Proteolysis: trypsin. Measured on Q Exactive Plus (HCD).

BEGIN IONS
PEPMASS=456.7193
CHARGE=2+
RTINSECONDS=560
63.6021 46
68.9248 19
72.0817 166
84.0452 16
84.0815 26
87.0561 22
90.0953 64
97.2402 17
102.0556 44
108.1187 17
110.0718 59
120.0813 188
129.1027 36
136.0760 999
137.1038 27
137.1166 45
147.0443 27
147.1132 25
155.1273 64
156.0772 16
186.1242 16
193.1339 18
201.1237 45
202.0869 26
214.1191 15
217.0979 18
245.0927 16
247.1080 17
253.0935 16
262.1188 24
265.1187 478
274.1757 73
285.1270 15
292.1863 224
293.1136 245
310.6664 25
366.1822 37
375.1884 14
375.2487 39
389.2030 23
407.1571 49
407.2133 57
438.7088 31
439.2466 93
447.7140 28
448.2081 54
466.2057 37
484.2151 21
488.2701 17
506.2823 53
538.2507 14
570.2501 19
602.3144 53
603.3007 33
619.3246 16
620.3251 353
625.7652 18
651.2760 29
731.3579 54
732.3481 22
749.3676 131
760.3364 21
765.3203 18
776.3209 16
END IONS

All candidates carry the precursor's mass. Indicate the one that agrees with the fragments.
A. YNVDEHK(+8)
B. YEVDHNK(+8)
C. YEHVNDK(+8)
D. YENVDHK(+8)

D

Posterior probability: 0.99
Assignments: 136.0760 [Y immonium]; 265.1187 [a2]; 620.3251 [y5]; 293.1136 [b2]; 292.1863 [y2]; 72.0817 [V immonium]; 749.3676 [y6]; 274.1757 [y2-H2O]; 155.1273 [y1]; 110.0718 [H immonium]; 407.2133 [y3]; 731.3579 [y6-H2O]; 448.2081 [precursor-NH3++]; 506.2823 [y4]; 602.3144 [y5-H2O]; 407.1571 [b3]; 137.1166 [y1-H2O]; 102.0556 [E immonium]; 366.1822 [y6-H2O++]; 466.2057 [int. NVDH]; 603.3007 [y5-NH3]; 447.7140 [precursor-H2O++]; 310.6664 [y5++]; 389.2030 [y3-H2O]; 732.3481 [y6-NH3]; 87.0561 [N immonium]; 488.2701 [y4-H2O]; 253.0935 [int. DH]; 84.0452 [E-H2O immonium]; 186.1242 [int. NV-CO]; 214.1191 [int. NV]; 375.1884 [y6++]